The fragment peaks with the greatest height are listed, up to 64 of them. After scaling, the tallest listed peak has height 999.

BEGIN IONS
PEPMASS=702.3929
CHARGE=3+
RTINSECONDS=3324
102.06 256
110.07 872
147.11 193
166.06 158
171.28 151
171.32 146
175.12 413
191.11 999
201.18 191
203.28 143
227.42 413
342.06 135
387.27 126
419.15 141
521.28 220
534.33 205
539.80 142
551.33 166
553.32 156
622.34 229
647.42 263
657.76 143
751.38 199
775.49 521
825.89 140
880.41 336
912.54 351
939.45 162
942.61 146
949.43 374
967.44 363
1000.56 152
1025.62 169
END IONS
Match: (+304.21)-SETEESILHQLFIVR
Certainty: 90%
Not ruled out: none found
Formula: C87[13C]7H153N24[15N]O29; Mass error: +4.6 ppm; Share of listed intensity explained: 58%; Bond coverage: 12 of 14; Order taken from the database: S1-E2, I13-V14
Identified fragments: 110.07 [H immonium], 775.49 [y6], 175.12 [y1], 949.43 [b6-H2O], 967.44 [b6], 912.54 [y7], 880.41 [b5], 647.42 [y5], 102.06 [E immonium], 622.34 [b3], 521.28 [b2], 534.33 [y4], 751.38 [b4], 1025.62 [y8], 939.45 [a6], 387.27 [y3]

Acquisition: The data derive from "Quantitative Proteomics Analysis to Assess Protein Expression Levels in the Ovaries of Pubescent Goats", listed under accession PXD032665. The biological source of the sample is Capra hircus. The sample: strain: Anhui white goat; material: ovary; itraq mix: prepubertal and pubertal ovaries. Digestion enzyme: trypsin. The data come from Q Exactive HF.